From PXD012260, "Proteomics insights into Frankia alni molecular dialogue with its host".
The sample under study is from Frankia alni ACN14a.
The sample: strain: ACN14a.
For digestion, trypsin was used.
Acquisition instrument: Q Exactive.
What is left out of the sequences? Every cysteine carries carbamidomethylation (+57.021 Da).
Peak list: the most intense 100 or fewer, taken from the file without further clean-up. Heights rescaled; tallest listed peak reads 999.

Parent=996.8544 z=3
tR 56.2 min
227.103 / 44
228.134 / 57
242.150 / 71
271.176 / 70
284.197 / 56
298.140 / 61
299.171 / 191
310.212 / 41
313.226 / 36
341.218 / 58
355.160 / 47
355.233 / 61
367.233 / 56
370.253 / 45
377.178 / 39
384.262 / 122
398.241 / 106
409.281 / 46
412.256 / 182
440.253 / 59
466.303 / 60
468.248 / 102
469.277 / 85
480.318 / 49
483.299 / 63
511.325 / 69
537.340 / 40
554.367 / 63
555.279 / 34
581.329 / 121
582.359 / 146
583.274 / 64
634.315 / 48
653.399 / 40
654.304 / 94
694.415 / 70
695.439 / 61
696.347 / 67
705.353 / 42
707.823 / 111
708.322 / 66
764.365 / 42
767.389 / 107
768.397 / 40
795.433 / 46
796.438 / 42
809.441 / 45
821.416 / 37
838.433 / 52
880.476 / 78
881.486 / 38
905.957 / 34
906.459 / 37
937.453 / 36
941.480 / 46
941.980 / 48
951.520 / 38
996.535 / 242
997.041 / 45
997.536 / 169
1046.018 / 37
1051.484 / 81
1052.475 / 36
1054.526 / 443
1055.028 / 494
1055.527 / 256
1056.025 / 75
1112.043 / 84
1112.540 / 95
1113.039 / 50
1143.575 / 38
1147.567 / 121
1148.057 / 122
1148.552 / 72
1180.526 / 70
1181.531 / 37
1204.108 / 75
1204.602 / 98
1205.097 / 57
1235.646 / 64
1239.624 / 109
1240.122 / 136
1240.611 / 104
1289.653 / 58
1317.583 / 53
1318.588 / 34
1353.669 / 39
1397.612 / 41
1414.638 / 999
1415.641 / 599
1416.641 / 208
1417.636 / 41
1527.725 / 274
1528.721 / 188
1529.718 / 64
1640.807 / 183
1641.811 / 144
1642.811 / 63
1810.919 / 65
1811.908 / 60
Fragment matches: 227.103 internal PE | 228.134 internal GAV | 242.150 internal IGA | 284.197 b3 | 298.140 internal PEA | 299.171 internal GAVA | 313.226 a4 | 341.218 b4 | 355.160 internal PEAG | 355.233 internal LIGA | 377.178 y3 | 384.262 a5 | 412.256 b5 | 468.248 internal PEAGI | 511.325 b6 | 554.367 a7 | 581.329 internal PEAGII | 582.359 b7 | 634.315 y6 | 695.439 b8 | 705.353 y7 | 707.823 y13++ | 708.322 y13++ isotope | 764.365 y14++ | 905.957 y17++ | 906.459 y17++ isotope | 941.480 y18++ | 941.980 y18++ isotope | 1046.018 y20-NH3++ | 1051.484 y10 | 1054.526 y20++ | 1055.028 y20++ isotope | 1055.527 y20++ 2nd isotope | 1056.025 y20++ 3rd isotope | 1112.043 y21++ | 1112.540 y21++ isotope | 1113.039 y21++ 2nd isotope | 1147.567 y22++ | 1180.526 y11 | 1181.531 y11 isotope | 1204.108 y23++ | 1204.602 y23++ isotope | 1205.097 y23++ 2nd isotope | 1239.624 y24++ | 1240.122 y24++ isotope | 1317.583 y12 | 1318.588 y12 isotope | 1397.612 y13-NH3 | 1414.638 y13 | 1415.641 y13 isotope | 1416.641 y13 2nd isotope | 1417.636 y13 3rd isotope | 1527.725 y14 | 1528.721 y14 isotope | 1529.718 y14 2nd isotope | 1640.807 y15 | 1641.811 y15 isotope | 1642.811 y15 2nd isotope | 1810.919 y17 | 1811.908 y17 isotope
Peptide candidates:
- GLIGAVALADPEAGIILPHENTMAGTVSDR, probability 0.99
Formula: C129H214N36O43S
Theoretical neutral mass: 2987.5386 Da
Error: +0.9 ppm
Explained intensity: 74%
Cleavages seen: 19 of 29
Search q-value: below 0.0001
Species: Frankia alni
Precursor neutral mass: 2987.541 Da
Stretches of unproven order: G1-I3, P11-E12, G14-I15, N21-M23, G25-V27, S28-R30